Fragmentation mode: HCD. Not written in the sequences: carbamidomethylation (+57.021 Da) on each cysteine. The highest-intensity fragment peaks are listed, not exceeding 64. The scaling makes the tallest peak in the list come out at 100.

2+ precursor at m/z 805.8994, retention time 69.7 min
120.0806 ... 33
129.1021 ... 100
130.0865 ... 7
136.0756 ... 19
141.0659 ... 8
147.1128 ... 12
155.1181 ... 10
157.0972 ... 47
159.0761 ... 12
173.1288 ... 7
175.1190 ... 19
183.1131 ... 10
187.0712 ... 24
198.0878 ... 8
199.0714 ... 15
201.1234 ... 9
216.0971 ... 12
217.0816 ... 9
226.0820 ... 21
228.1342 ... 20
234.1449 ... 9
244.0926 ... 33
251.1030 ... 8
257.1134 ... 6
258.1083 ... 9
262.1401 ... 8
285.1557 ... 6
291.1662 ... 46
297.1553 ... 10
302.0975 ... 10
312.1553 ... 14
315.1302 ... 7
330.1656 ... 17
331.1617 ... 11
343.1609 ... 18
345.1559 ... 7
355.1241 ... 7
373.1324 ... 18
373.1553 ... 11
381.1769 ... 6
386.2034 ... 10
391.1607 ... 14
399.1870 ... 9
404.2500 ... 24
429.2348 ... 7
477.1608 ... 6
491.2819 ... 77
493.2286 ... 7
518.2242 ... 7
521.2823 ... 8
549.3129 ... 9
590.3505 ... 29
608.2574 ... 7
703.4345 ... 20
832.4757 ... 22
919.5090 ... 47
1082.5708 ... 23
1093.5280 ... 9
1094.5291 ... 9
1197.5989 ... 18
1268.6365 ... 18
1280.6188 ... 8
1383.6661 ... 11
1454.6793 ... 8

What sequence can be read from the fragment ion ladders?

Charge 2+ and m/z 805.8994 put the neutral mass of the precursor at 1609.784 Da.

y ions read from the C-terminal end; the starting point is water plus a proton (19.018):
y1 147.1128: +128.0950 = K
y2 234.1449: +87.0321 = S
y3 291.1662: +57.0213 = G
y4 404.2500: +113.0838 = L/I
y5 491.2819: +87.0319 = S
y6 590.3505: +99.0686 = V
y7 703.4345: +113.0840 = L/I
y8 832.4757: +129.0412 = E
y9 919.5090: +87.0333 = S
y10 1082.5708: +163.0618 = Y
y11 1197.5989: +115.0281 = D
y12 1268.6365: +71.0376 = A
y13 1383.6661: +115.0296 = D
Last y ion to MH+: 227.13 = a gap (could be A + R, or L/I + N, or Q + V, in either order)

b series, reading in from the N-terminus, initial value a proton (1.007):
b(n) 157.0972: +156.0899 = a gap (could be R, or G + V, in either order)
b(n) 228.1342: +71.0370 = A
b(n) 343.1609: +115.0267 = D

These singly charged ions give only part of the sequence: [156.0899]ADADYSELVSLGSK. L = Leu or Ile.

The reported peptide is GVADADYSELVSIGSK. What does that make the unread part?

156.0899: GV, 156.090 by calculation
Calculated mass 1609.784 Da; observed 1609.784 Da.

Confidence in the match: 99%
Peak labels: a_2 129.1021, y_5 491.2819, y_9 919.5090, b_2 157.0972, y_3 291.1662, y_6 590.3505, AD internal 187.0712, y_4 404.2500, y_10 1082.5708, y_8 832.4757, b_3 228.1342, y_7 703.4345, immonium Y 136.0756, y_12 1268.6365, ADAD internal 373.1324, b_4 343.1609, y_11 1197.5989, SEL internal 330.1656, SE-H2O internal 199.0714, SEL-H2O internal 312.1553, y_1 147.1128, AD-CO internal 159.0761, y_13 1383.6661, DAD internal 302.0975, SI-H2O internal 183.1131, y_2 234.1449, ADA internal 258.1083, SE internal 217.0816, SI internal 201.1234, YS internal 251.1030, SI-CO internal 173.1288, y_1-NH3 130.0865, YSEL internal 493.2286, SELV internal 429.2348